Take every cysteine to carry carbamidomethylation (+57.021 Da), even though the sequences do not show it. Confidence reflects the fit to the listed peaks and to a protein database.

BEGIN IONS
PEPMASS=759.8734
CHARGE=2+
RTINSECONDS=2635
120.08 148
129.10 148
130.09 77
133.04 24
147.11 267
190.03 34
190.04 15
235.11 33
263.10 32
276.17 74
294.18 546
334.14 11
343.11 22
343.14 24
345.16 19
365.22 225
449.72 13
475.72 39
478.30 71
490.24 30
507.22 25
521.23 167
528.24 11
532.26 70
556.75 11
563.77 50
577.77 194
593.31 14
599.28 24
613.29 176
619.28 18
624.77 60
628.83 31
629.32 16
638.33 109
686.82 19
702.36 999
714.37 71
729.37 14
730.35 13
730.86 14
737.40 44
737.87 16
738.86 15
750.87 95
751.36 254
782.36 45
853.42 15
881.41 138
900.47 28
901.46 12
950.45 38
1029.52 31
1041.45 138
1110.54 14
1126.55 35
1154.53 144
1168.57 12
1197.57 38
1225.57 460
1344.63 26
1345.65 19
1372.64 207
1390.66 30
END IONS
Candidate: DFAREYVCLAFK (confidence 99%)
Modified residues: only the fixed ones
Calculated monoisotopic mass: 1517.7337 Da
Explained intensity: 87%
Order not shown by the fragments: none
Identified fragments:
y11++: 702.36
y2+: 294.18
b10+: 1225.57
y1+: 147.11
precursor-NH3++: 751.36
y3+: 365.22
b11+: 1372.64
b9++: 577.77
b10++: 613.29
b8++: 521.23
y1-H2O+: 129.10
imm F: 120.08
b9+: 1154.53
b8+: 1041.45
b7+: 881.41
y5+: 638.33
precursor-H2O++: 750.87
y1-NH3+: 130.09
y2-H2O+: 276.17
y4+: 478.30
b6+: 782.36
y6+: 737.40
a10+: 1197.57
a2+: 235.11
b2+: 263.10
y10++: 628.83
b4+: 490.24
y7+: 900.47
imm C(cam): 133.04
b11++: 686.82
internal CLA: 345.16
b5+: 619.28
a7+: 853.42
y9++: 593.31
y9-NH3+: 1168.57
b3+: 334.14

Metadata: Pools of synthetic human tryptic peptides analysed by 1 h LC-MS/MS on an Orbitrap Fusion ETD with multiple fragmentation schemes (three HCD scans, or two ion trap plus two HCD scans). Fragment ions were generated by HCD. The peptides are synthetic standards.